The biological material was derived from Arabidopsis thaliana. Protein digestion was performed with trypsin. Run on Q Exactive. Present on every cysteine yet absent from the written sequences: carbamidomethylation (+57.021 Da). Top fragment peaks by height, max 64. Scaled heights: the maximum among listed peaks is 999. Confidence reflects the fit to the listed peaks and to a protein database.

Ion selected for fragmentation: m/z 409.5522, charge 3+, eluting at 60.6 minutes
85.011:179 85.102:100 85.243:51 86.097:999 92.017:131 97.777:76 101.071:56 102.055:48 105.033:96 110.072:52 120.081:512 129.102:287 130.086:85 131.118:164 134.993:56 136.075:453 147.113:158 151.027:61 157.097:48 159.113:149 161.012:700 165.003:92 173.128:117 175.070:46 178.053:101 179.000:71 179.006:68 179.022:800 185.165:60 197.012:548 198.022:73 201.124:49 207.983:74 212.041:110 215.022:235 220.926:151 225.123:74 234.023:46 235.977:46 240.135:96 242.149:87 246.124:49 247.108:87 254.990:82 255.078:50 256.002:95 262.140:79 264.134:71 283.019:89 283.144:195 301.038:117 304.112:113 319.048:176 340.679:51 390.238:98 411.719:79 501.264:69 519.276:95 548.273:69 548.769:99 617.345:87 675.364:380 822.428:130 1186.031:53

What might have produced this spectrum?
LQYFGVEKDK [high, 99%]

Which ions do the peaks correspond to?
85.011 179 ?
85.102 100 ?
85.243 51 ?
86.097 999 immonium L/I
92.017 131 ?
97.777 76 ?
101.071 56 immonium Q
102.055 48 immonium E
105.033 96 ?
110.072 52 ?
120.081 512 immonium F
129.102 287 y1-H2O
130.086 85 y1-NH3
131.118 164 ?
134.993 56 ?
136.075 453 immonium Y
147.113 158 y1
151.027 61 ?
157.097 48 ?
159.113 149 ?
161.012 700 ?
165.003 92 ?
173.128 117 ?
175.070 46 ?
178.053 101 ?
179.000 71 ?
179.006 68 ?
179.022 800 ?
185.165 60 ?
197.012 548 ?
198.022 73 ?
201.124 49 ?
207.983 74 ?
212.041 110 ?
215.022 235 ?
220.926 151 ?
225.123 74 b2-NH3
234.023 46 ?
235.977 46 ?
240.135 96 ?
242.149 87 b2
246.124 49 ?
247.108 87 ?
254.990 82 ?
255.078 50 ?
256.002 95 ?
262.140 79 y2
264.134 71 ?
283.019 89 ?
283.144 195 ?
301.038 117 ?
304.112 113 ?
319.048 176 ?
340.679 51 ?
390.238 98 y3
411.719 79 y7²⁺
501.264 69 y4-H2O
519.276 95 y4
548.273 69 y9-H2O²⁺
548.769 99 y9-NH3²⁺
617.345 87 ?
675.364 380 y6
822.428 130 y7
1186.031 53 ?

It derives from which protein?
Phospholipase D alpha 2 (PLDALPHA2, Q9SSQ9), residues 146 to 155 (shared; other genes: 2).

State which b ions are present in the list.
b2.

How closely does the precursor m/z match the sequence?
From the calculated m/z, 409.5520, an error of +0.4 ppm follows.

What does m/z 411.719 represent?
Assignment for m/z 411.719: y7²⁺, i.e. the last 7 residues (FGVEKDK), charge 2+.